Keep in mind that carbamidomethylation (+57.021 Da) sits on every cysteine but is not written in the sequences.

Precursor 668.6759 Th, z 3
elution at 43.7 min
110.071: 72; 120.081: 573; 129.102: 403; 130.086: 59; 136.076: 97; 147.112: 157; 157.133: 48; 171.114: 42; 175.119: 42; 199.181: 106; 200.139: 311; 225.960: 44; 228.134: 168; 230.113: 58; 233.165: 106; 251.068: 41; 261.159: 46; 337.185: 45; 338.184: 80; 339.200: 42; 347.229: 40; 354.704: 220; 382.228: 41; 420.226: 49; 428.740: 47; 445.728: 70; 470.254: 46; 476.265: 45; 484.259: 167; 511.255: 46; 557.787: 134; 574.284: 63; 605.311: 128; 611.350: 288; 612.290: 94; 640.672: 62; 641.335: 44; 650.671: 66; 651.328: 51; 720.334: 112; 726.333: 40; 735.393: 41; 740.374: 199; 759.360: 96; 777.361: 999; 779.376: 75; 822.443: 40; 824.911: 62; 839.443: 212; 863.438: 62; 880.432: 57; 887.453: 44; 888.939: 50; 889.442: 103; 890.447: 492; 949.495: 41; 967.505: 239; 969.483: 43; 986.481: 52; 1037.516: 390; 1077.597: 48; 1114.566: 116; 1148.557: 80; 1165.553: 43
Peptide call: NLKPTGPMQFLGDEETVK (0.99)
PTMs: none
Molecular formula: C88H142N22O29S
Mass error: +1.2 ppm
Explained intensity: 76%
Bonds covered: 12 of 17
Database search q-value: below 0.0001
Precursor neutral mass: 2003.006 Da
Stretches of unproven order: N1-L2, K3-G6, T16-V17
Ion assignments:
777.36 → y7
120.08 → Imm-F
890.45 → y8
129.10 → y1-H2O
1037.52 → y9
200.14 → a2
611.35 → b6
967.51 → b9
354.70 → b7++
839.44 → b8
228.13 → b2
484.26 → b9++
147.11 → y1
557.79 → b10++
605.31 → y5
1114.57 → b10
720.33 → y6
233.17 → int(FL-CO)
889.44 → y16++ isotope
759.36 → y7-H2O
1148.56 → y10-NH3
445.73 → y8++
574.28 → y10-H2O++
130.09 → y1-NH3
880.43 → y16-NH3++
888.94 → y16++
420.23 → b8++
261.16 → int(FL)
476.27 → y4
339.20 → b3-NH3
171.11 → int(LG)
949.50 → b9-H2O
347.23 → y3

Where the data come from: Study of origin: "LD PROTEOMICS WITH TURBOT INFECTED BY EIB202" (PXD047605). The sample analysed here came from Scophthalmus maximus. Conditions of this sample: material: liver lipid droplets; time: 48 hours post-injection; treatment: PBS injection (control). Protein digestion was performed with trypsin. Spectra from Q Exactive HF, fragmentation method HCD.